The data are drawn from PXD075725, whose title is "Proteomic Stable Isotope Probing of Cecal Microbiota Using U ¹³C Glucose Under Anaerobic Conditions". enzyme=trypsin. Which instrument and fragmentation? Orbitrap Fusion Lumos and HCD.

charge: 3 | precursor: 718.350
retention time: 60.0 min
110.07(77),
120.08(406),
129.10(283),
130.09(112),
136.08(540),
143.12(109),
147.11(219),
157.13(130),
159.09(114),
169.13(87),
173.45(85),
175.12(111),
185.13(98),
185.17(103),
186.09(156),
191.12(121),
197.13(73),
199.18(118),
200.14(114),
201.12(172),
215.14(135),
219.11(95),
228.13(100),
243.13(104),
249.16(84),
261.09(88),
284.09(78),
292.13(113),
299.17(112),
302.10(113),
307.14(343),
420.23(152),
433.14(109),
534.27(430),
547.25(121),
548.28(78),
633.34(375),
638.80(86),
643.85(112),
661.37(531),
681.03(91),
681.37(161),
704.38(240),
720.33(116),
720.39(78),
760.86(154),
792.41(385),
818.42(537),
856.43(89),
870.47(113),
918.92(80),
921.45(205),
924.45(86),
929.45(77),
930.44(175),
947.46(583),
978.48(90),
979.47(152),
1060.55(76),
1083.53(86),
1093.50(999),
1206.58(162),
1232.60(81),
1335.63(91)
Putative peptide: IRDYIMEGDIENAVNLC(cam)K, probability 0.99
Theoretical neutral mass: 2152.0293 Da
Intensity explained: 70%
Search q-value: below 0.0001
Interpreted peaks: 1093.50 (b9), 947.46 (y8), 136.08 (immonium Y), 818.42 (y7), 661.37 (b5), 534.27 (y4), 792.41 (b6), 633.34 (y5), 307.14 (y2), 129.10 (y1-H2O), 704.38 (y6), 147.11 (y1), 921.45 (b7), 930.44 (y8-NH3), 1206.58 (b10), 186.09 (NA internal), 760.86 (b13^2+), 420.23 (y3), 215.14 (IE-CO internal), 547.25 (b9^2+), 200.14 (NL-CO internal), 302.10 (EGD internal), 130.09 (y1-NH3), 433.14 (MEGD internal), 243.13 (IE internal), 228.13 (NL internal), 1335.63 (b11), 978.48 (b8), 261.09 (ME internal), 1232.60 (y11), 284.09 (EGD-H2O internal), 548.28 (b4), 929.45 (y8-H2O), 1060.55 (y9)